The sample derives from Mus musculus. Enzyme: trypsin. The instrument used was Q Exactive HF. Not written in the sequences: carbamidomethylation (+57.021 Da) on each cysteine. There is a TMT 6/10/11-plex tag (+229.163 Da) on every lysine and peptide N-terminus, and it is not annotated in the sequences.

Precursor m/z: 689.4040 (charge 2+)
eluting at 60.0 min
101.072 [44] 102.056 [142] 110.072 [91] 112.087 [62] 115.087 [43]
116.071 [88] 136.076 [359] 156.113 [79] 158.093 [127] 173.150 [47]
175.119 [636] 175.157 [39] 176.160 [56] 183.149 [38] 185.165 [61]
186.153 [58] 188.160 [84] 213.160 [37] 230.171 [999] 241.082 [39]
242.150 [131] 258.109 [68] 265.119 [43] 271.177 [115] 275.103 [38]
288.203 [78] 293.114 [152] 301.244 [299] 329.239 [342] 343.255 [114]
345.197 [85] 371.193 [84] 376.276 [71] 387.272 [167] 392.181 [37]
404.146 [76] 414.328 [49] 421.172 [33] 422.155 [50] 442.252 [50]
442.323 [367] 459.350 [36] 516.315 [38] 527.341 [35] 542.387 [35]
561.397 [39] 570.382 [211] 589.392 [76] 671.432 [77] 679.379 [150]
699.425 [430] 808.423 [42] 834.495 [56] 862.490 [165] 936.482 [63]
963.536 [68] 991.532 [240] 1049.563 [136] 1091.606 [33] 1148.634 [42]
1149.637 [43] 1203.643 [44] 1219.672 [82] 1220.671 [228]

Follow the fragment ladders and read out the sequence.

A precursor at m/z 689.4040 with charge 2+ means a neutral mass of 1376.793 Da.

Starting from water plus a proton (19.018), the y series reads from the C-terminus:
y1 175.119: +156.101 = R
y2 288.203: +113.084 = L/I
y3 387.272: +99.069 = V
y4 516.315: +129.043 = E
y5 679.379: +163.064 = Y
y6 808.423: +129.044 = E
y7 936.482: +128.059 = Q
y8 1049.563: +113.081 = L/I
Gap from the last y ion to MH+: 328.24 = V with the terminal +229.16

Here is the b series, read from the N-terminus and starting from a proton (1.007):
b1 329.239: +328.232 = V with the terminal +229.16
b2 442.323: +113.084 = L/I
b3 570.382: +128.059 = Q
b4 699.425: +129.043 = E
b5 862.490: +163.065 = Y
b6 991.532: +129.042 = E
Subtracting water and the last b ion from MH+: 368.26 = an unassigned stretch

Sequence matched: VLQEYEVLR (theoretical mass 1376.787 Da). Caveat: nothing in these steps tells L from I.

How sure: near certain, 99%
Fragment matches: y(1) at 175.119, y(2) at 288.203, y(3) at 387.272, y(4) at 516.315, y(5) at 679.379, y(6) at 808.423, y(7) at 936.482, y(8) at 1049.563, b(1) at 329.239, b(2) at 442.323, b(3) at 570.382, b(4) at 699.425, b(5) at 862.490, b(6) at 991.532, y(1)-NH3 at 158.093, y(2)-NH3 at 271.177, a(1) at 301.244, a(2) at 414.328, a(3) at 542.387, a(4) at 671.432, a(5) at 834.495, a(6) at 963.536, internal VL-CO at 185.165, internal VL at 213.160, internal LQ at 242.150, internal QE at 258.109, internal EY-CO at 265.119, internal EY-H2O at 275.103, internal EY at 293.114, internal LQE at 371.193, internal YEV at 392.181, internal EYE-H2O at 404.146, internal QEY at 421.172, internal EYE at 422.155, Q immonium at 101.072, E immonium at 102.056, R-NH3 immonium at 112.087, Y immonium at 136.076, cleaved tag at 230.171